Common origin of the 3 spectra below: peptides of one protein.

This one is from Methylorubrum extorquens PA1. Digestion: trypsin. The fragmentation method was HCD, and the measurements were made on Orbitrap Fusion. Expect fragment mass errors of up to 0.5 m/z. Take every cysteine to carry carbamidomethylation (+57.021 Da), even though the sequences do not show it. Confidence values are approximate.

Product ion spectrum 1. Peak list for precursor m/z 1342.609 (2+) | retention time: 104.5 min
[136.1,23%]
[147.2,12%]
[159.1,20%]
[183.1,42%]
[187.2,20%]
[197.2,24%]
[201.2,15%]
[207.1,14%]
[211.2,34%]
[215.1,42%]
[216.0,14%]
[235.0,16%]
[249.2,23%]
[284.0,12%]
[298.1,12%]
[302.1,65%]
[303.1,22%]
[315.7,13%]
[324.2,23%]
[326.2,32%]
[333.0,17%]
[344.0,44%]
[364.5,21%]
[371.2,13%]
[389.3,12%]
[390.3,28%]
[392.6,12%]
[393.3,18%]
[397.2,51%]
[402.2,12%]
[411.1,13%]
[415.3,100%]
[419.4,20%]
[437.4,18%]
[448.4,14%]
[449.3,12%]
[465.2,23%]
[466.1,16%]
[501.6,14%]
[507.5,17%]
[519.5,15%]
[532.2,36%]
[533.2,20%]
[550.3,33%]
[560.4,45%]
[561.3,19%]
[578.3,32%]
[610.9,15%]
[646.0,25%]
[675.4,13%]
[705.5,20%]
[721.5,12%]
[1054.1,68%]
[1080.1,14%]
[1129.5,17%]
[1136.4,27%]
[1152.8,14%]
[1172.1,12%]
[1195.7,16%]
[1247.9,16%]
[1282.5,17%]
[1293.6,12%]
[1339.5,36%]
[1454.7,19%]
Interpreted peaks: y1 +K (147.2), y3 +GW (390.3), y4 +E (519.5), y5 +W (705.5), y10 (1282.5), y11 +G (1339.5), y12 +D (1454.7), y18^2+ (1054.1), b2 +LT (215.1), b3 +E (344.0), b4 +A (415.3), b5 +Y (578.3), b6 +P (675.4), b2-18 (197.2), b3-18 (326.2), b4-18 (397.2), b5-18 (560.4), a2 (187.2), a5 (550.3), Imm-Y (136.1), Imm-W (159.1), b5-18 M+1 (561.3)
Candidate peptides:
#1 LTEAYPILSIEDGMSEDDWEGWK 0.99

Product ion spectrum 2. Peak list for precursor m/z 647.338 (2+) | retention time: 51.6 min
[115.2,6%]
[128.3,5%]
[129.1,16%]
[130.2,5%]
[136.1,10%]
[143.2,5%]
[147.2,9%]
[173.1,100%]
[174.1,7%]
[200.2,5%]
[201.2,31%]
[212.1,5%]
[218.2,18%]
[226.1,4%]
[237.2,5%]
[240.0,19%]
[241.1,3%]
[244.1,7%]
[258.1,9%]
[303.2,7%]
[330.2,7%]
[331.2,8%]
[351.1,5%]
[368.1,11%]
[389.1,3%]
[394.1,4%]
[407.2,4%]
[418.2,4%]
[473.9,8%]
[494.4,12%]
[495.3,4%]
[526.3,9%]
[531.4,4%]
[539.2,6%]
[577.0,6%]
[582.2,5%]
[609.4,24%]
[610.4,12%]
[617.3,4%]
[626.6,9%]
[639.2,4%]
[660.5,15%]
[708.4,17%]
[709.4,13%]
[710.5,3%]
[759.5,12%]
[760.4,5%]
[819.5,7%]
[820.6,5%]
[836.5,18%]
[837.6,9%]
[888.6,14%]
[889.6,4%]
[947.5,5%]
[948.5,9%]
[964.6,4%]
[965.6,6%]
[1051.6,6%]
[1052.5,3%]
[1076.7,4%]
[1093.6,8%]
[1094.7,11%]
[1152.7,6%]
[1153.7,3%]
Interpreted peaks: y1 +K (147.2), y2 +A (218.2), y3 +L (331.2), y4 +Y (494.4), y5 +D (609.4), y6 +V (708.4), y7 +Q (836.5), y8 +Q (964.6), y9 +E (1093.6), b2 +SI (201.2), b3 +E (330.2), y1-18 (129.1), y2-18 (200.2), y7-17 (819.5), y8-17 (947.5), a2 (173.1), Imm-Y (136.1), y4 M+1 (495.3), y5 M+1 (610.4), y7-17 M+1 (820.6), y7 M+1 (837.6)
Candidate peptides:
#1 SIEQQVDYLAK 0.99

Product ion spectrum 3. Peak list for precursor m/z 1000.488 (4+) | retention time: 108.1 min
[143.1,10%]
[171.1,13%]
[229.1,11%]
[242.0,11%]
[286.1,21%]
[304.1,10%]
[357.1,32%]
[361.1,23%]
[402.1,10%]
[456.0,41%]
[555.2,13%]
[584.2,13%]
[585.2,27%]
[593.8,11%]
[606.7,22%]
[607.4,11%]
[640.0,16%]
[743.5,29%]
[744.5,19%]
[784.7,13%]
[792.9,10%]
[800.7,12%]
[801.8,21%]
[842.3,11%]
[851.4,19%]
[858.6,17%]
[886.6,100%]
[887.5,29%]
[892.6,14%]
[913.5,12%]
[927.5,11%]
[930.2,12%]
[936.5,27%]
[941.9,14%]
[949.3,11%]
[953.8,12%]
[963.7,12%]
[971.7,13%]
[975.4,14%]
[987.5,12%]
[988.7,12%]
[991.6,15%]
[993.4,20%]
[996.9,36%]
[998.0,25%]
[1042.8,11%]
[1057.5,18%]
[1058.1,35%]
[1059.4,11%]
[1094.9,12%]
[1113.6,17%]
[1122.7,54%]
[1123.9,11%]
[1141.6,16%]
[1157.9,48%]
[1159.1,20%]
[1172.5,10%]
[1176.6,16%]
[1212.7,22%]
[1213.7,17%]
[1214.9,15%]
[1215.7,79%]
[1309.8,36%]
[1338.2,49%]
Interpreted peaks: y5 (585.2), y7 +GT (743.5), y8 +D (858.6), y9 +L (971.7), y17^2+ (886.6), y20^2+ +DQV (1057.5), y22^2+ +AE (1157.9), b2 +AV (171.1), b3 +D (286.1), b4 +A (357.1), b5 +V (456.0), b6 +Q (584.2), b9 +SEI (913.5), b11 +LD (1141.6), b12 +A (1212.7), a2 (143.1), y23^2+ or y35^3+ (1214.9), b12 M+1 (1213.7)
Candidate peptides:
#1 AVDAVQSEILDAIGGMDAEDQVAVDEAMIALDGTPNKAR 0.99

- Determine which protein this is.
  Enolase (eno, A9W6G9).

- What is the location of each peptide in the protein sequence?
  AVDAVQSEILDAIGGMDAEDQVAVDEAMIALDGTPNKAR (67-105), SIEQQVDYLAK (264-274), LTEAYPILSIEDGMSEDDWEGWK (275-297).

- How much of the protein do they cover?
  That is 73 of 429 residues, so 17%.